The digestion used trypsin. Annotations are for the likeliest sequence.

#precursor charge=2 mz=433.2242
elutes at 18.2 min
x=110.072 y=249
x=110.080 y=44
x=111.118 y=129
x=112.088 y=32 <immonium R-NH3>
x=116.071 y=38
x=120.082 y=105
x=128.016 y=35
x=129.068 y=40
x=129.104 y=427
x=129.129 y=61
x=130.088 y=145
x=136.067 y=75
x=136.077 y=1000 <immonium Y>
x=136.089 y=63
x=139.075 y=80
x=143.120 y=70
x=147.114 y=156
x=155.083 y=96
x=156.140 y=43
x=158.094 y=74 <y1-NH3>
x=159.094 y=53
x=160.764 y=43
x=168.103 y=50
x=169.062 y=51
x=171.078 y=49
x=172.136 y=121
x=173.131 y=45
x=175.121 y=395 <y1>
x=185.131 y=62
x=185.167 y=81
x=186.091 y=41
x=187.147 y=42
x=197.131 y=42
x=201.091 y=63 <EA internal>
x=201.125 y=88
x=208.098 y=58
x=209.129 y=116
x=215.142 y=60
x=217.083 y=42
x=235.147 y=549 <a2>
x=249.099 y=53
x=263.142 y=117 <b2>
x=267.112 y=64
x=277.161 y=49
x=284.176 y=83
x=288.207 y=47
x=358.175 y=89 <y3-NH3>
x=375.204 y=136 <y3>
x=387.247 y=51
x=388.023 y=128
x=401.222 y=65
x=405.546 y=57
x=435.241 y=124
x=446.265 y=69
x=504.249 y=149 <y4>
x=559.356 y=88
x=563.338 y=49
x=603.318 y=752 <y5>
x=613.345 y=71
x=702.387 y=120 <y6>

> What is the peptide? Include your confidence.
YVVEAER (95%)